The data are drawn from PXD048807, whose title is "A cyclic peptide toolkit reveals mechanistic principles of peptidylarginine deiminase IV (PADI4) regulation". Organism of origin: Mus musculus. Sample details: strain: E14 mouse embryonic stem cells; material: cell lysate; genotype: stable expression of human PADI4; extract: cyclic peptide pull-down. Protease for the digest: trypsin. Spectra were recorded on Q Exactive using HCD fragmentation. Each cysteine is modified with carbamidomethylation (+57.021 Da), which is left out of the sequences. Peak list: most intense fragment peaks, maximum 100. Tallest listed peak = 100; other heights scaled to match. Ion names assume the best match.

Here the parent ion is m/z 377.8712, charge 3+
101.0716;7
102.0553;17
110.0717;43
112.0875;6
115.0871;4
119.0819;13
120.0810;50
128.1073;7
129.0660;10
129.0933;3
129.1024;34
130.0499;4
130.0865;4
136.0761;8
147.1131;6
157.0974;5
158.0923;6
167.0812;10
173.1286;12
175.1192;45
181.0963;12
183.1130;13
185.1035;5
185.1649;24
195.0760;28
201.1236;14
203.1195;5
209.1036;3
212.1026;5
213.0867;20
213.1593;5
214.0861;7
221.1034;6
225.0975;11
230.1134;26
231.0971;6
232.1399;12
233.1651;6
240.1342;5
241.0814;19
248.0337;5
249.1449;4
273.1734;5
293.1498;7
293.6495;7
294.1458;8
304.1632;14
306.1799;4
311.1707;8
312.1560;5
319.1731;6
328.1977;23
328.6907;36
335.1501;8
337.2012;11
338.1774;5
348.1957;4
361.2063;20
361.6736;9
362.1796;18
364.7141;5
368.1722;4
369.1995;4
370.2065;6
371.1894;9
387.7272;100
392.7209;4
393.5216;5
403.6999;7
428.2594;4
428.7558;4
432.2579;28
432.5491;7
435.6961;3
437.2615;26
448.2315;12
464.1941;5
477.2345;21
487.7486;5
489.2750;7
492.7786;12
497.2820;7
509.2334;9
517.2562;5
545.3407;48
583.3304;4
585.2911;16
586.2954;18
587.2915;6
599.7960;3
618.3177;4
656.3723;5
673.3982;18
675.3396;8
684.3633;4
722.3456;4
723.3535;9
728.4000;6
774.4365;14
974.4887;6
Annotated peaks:
y6^2+ 387.7272
y4 545.3407
y1 175.1192
y5-NH3^2+ 328.6907
y3 432.2579
y7^2+ 437.2615
y5-H2O^2+ 328.1977
b2-H2O 241.0814
y5 673.3982
a1 102.0553
y2 304.1632
y8-H2O^2+ 492.7786
y5^2+ 337.2012
immonium Q 101.0716
y1-NH3 158.0923
immonium R-NH3 112.0875
a2 231.0971
y5-NH3 656.3723
y4^2+ 273.1734
y7-H2O^2+ 428.2594
Candidates: {"EEVTQLKER": "99%"}
Modifications: none | Monoisotopic mass: 1130.5932 Da | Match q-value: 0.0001